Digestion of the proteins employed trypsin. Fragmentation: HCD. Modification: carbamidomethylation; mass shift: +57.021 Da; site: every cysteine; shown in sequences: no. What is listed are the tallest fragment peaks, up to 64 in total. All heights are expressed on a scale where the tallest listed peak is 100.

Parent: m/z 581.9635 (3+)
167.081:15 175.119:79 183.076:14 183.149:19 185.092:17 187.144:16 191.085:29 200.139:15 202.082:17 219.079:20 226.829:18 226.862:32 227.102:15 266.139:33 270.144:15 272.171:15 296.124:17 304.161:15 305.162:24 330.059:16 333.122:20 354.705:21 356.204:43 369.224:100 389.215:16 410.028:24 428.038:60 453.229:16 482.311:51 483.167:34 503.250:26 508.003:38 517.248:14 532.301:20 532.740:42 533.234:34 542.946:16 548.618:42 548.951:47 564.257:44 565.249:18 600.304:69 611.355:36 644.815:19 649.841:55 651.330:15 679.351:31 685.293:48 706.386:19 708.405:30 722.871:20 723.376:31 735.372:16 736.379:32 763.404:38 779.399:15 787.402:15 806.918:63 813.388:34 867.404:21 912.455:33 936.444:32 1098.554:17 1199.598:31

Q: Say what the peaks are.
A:
175.119: y1
191.085: a2
219.079: b2
304.161: y2
333.122: b3
600.304: y10^2
649.841: y11^2
685.293: y5
706.386: y12^2
763.404: y13^2
806.918: y14^2
813.388: y6
912.455: y7
1098.554: y9
1199.598: y10

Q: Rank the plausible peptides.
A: MSNLVTSVVKHDEER (confidence 99%)

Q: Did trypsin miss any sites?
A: n = 1; after K10.

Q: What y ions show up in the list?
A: y1, y2, y5, y6, y7, y9, y10, y11, y12, y13 and y14.